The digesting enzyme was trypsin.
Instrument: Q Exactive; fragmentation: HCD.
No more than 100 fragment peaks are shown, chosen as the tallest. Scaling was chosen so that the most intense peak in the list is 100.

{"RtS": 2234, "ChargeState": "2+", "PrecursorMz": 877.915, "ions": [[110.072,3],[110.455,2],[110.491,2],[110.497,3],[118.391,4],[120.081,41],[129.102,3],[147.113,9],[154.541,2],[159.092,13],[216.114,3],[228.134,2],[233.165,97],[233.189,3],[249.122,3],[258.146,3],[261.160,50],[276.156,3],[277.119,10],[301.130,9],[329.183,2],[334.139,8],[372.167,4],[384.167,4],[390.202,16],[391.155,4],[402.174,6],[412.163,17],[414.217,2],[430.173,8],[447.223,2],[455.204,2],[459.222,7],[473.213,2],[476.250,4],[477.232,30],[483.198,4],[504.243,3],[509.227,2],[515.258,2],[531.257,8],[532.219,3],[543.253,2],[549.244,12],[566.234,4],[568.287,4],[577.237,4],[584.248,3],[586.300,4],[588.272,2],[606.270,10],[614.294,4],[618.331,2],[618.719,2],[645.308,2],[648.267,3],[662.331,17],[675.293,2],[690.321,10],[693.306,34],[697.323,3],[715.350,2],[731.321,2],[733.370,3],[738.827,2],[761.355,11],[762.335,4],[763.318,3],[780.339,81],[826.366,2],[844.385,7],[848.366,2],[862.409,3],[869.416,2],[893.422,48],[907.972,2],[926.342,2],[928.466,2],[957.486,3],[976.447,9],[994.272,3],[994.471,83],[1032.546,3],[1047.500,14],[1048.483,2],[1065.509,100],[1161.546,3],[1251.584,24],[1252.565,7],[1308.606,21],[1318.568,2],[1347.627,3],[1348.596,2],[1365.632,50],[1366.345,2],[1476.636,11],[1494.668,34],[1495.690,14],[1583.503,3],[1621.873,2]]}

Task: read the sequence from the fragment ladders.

The precursor m/z of 877.915 at charge 2+ translates to a neutral mass of 1753.815 Da.

Starting from water plus a proton (19.018), the y series reads from the C-terminus:
y1 147.113: +128.095 = K
y2 276.156: +129.043 = E
y4 477.232: +201.076 = a gap that could be N + S
y5 606.270: +129.038 = E
y6 693.306: +87.036 = S
y7 780.339: +87.033 = S
y8 893.422: +113.083 = L/I
y9 994.471: +101.049 = T
y10 1065.509: +71.038 = A
y11 1251.584: +186.075 = W
y12 1308.606: +57.022 = G
y? 1494.668: +186.062 = a gap that could be W, or A + D, or E + G
End of the y ladder to MH+: 260.15 = a gap that could be F + L/I

b series read N-terminus first; origin at a proton (1.007):
b2 261.160: +260.153 = a gap that could be F + L/I
b3 390.202: +129.042 = E
b4 447.223: +57.021 = G
b5 504.243: +57.020 = G
b6 690.321: +186.078 = W
b7 761.355: +71.034 = A
b8 862.409: +101.054 = T
b? 1365.632: +503.223 = an unread stretch
The whole peptide (MH+ - H2O) lies 371.18 above the last b ion, matching an unread stretch

Joining the ladders at b 1365.632 and y 477.232: 87.03 = S
Joining the ladders at b 1365.632 and y 276.156: 114.04 = N

What the steps support is [260.153]EGGWATLSSESNEK; they leave the rest open. Any L could be I.

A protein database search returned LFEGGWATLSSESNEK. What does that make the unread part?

LF accounts for the 260.153 gap (calc. 260.152).
Calculated mass 1753.816 Da; observed 1753.815 Da.

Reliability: 0.99
Fragment assignments: 120.08: imm F; 129.10: y1-H2O; 147.11: y1; 159.09: imm W; 233.17: a2; 249.12: internal FE-CO; 258.15: y2-H2O; 261.16: b2; 276.16: y2; 277.12: internal FE; 301.13: internal GGW; 334.14: internal FEG; 372.17: internal GGWA; 390.20: b3; 430.17: internal EGGW; 447.22: b4; 459.22: y4-H2O; 476.25: a5; 477.23: y4; 504.24: b5; 606.27: y5; 662.33: a6; 675.29: y6-H2O; 690.32: b6; 693.31: y6; 733.37: a7; 738.83: y14-H2O++; 761.36: b7; 762.34: y7-H2O; 763.32: y7-NH3; 780.34: y7; 862.41: b8; 893.42: y8; 957.49: b9-H2O; 976.45: y9-H2O; 994.47: y9; 1047.50: y10-H2O; 1048.48: y10-NH3; 1065.51: y10; 1251.58: y11; 1308.61: y12; 1347.63: b13-H2O; 1348.60: y13-NH3; 1365.63: b13; 1494.67: y14